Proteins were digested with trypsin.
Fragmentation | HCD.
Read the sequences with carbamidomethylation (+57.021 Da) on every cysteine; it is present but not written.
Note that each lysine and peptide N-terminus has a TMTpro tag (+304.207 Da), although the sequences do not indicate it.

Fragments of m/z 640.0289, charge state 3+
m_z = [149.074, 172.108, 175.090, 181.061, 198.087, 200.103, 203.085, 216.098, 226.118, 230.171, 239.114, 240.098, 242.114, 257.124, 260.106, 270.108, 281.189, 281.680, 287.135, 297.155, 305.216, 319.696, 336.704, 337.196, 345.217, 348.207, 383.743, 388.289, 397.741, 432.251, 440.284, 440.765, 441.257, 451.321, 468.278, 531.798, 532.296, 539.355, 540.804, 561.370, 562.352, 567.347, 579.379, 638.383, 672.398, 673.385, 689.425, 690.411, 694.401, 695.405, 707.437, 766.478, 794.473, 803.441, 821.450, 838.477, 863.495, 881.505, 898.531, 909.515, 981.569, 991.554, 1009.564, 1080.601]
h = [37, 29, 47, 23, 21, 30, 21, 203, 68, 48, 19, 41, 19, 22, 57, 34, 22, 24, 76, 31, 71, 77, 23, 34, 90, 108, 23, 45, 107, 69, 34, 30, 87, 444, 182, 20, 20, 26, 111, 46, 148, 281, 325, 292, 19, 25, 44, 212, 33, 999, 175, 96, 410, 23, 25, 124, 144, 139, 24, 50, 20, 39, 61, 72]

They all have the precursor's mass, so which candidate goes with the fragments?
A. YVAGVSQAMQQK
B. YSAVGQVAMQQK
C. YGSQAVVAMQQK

A
Matched ions (b and y): 13 for A, 8 for B and 8 for C.

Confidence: 0.99
Assignments:
- 451.321: y1
- 579.379: y2
- 707.437: y3
- 838.477: y4
- 909.515: y5
- 468.278: b1
- 567.347: b2
- 638.383: b3
- 695.405: b4
- 794.473: b5
- 881.505: b6
- 1009.564: b7
- 1080.601: b8
- 561.370: y2-18
- 562.352: y2-17
- 281.680: y2-17^2+
- 689.425: y3-18
- 690.411: y3-17
- 821.450: y4-17
- 863.495: b6-18
- 991.554: b7-18
- 440.284: a1
- 539.355: a2
- 766.478: a5
- 981.569: a7
- 172.108: internal-QA-28
- 175.090: internal-AM-28
- 198.087: internal-SQ-18
- 200.103: internal-QA
- 203.085: internal-AM
- 216.098: internal-SQ
- 257.124: internal-QQ
- 260.106: internal-MQ
- 287.135: internal-SQA
- 305.216: whole tag